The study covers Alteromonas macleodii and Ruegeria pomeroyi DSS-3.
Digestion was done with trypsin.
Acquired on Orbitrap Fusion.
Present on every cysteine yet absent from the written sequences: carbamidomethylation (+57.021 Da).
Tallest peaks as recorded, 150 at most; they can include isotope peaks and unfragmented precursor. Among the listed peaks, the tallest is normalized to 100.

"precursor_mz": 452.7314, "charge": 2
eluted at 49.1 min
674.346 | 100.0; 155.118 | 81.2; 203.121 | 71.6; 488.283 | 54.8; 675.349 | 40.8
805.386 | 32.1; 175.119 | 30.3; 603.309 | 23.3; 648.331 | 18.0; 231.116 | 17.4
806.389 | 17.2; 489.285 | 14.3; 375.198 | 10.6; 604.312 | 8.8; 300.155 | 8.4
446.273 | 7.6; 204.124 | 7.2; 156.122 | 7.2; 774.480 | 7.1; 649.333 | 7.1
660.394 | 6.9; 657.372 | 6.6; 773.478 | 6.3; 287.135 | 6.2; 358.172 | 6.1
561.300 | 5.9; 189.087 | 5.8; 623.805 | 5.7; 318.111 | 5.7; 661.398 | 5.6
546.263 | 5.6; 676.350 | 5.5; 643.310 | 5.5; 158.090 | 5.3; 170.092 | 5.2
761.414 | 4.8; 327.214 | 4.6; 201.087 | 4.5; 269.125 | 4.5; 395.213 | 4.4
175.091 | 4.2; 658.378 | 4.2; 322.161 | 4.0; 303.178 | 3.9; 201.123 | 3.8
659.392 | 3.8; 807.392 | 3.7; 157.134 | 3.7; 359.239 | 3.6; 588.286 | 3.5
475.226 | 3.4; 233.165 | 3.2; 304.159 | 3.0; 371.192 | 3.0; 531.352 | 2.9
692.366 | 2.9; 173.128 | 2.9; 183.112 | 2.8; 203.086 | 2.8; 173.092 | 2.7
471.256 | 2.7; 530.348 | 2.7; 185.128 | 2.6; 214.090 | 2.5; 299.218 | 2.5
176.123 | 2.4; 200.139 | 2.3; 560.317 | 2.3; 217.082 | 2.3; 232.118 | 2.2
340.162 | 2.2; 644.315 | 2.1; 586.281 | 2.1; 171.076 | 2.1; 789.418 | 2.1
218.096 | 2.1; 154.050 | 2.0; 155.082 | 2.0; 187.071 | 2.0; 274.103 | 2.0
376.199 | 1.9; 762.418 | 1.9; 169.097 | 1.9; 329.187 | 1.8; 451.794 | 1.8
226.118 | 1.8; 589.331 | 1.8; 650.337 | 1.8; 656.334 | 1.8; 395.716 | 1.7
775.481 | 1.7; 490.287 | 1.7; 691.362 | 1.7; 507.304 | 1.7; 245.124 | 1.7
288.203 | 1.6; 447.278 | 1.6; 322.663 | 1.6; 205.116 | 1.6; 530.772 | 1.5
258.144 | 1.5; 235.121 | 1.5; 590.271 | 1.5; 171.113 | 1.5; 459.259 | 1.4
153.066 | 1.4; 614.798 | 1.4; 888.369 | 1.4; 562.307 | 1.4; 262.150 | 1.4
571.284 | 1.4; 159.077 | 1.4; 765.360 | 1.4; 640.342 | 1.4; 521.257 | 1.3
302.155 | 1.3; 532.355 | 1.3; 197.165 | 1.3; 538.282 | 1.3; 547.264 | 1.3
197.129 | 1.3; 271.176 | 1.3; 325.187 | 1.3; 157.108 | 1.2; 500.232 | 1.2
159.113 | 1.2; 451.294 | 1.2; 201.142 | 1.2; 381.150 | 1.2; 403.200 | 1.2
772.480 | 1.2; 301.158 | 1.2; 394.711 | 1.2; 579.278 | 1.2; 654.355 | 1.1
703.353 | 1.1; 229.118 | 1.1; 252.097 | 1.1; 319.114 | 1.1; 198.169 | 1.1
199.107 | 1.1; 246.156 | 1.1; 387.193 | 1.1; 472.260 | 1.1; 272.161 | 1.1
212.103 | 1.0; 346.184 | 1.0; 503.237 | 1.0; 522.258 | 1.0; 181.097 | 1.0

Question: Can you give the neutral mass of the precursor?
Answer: Subtract 1.00728 from the m/z and multiply the result by 2: 903.448 Da.

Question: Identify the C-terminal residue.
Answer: R, that is, arginine.

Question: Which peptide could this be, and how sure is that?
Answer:
* VMADLAER (prob. 0.99)

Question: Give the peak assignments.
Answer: 157.108 (y(1)-H2O) | 157.134 (int(LA-CO)) | 158.090 (y(1)-NH3) | 159.077 (int(AD-CO)) | 173.092 (int(AE-CO)) | 175.091 (int(MA-CO)) | 175.119 (y(1)) | 176.123 (y(1) M+1) | 185.128 (int(LA)) | 187.071 (int(AD)) | 201.087 (int(AE)) | 201.123 (int(DL-CO)) | 203.086 (int(MA)) | 203.121 (a(2)) | 204.124 (a(2) M+1) | 229.118 (int(DL)) | 231.116 (b(2)) | 232.118 (b(2) M+1) | 287.135 (y(2)-NH3) | 300.155 (int(ADL)) | 301.158 (int(ADL) M+1) | 302.155 (b(3)) | 304.159 (y(2)) | 318.111 (int(MAD)) | 319.114 (int(MAD) M+1) | 358.172 (y(3)-NH3) | 371.192 (int(ADLA)) | 375.198 (y(3)) | 376.199 (y(3) M+1) | 403.200 (y(7) 2+) | 471.256 (y(4)-NH3) | 472.260 (y(4)-NH3 M+1) | 488.283 (y(4)) | 489.285 (y(4) M+1) | 490.287 (y(4) M+2) | 586.281 (y(5)-NH3) | 603.309 (y(5)) | 604.312 (y(5) M+1) | 656.334 (y(6)-H2O) | 674.346 (y(6)) | 675.349 (y(6) M+1) | 676.350 (y(6) M+2) | 805.386 (y(7)) | 806.389 (y(7) M+1) | 807.392 (y(7) M+2)
Likely interfering peptide: AAISDAISR/2 at m/z 452.25, with 262.150 (y(2)) | 446.273 (y(4)) | 561.300 (y(5)) | 648.331 (y(6)) | 761.414 (y(7))